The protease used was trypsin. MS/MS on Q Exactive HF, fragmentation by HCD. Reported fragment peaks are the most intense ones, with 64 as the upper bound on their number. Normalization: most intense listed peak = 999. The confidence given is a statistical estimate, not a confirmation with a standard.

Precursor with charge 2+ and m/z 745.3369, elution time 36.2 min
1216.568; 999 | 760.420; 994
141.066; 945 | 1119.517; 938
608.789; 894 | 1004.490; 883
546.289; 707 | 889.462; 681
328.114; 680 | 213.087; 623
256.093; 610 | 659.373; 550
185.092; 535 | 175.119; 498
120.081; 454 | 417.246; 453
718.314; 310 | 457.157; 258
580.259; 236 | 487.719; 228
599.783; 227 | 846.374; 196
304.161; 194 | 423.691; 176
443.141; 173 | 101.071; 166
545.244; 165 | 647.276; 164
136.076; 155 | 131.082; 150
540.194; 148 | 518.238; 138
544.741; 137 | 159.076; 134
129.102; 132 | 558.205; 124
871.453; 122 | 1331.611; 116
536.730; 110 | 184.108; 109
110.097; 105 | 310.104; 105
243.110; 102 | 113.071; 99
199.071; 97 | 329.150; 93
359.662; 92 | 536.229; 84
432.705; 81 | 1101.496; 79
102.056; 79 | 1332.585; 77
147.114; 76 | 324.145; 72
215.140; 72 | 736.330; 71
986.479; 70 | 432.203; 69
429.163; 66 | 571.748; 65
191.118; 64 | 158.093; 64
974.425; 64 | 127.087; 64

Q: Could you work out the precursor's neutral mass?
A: By the relation M = (m/z − 1.00728) × 2, M is 1488.659 Da.

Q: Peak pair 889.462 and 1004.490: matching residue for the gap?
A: A difference of 115.028 is observed; it matches aspartate (D), residue mass 115.027.

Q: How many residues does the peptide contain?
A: 13 residues.

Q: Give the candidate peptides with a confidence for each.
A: GTDPDDETIELER
Posterior probability: 99%

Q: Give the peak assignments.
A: 1216.568 (y10) | 760.420 (y6) | 141.066 (b2-H2O) | 1119.517 (y9) | 608.789 (y10²⁺) | 1004.490 (y8) | 546.289 (y4) | 889.462 (y7) | 328.114 (int DPD) | 213.087 (int DP) | 256.093 (b3-H2O) | 659.373 (y5) | 185.092 (int DP-CO) | 175.119 (y1) | 417.246 (y3) | 457.157 (int PDDE) | 599.783 (y10-H2O²⁺) | 304.161 (y2) | 443.141 (int DPDD) | 131.082 (a2) | 159.076 (b2) | 558.205 (int PDDET) | 871.453 (y7-H2O) | 102.056 (imm. E) | 215.140 (int TI) | 736.330 (precursor-H2O²⁺) | 986.479 (y8-H2O) | 429.163 (int TDPD) | 158.093 (y1-NH3)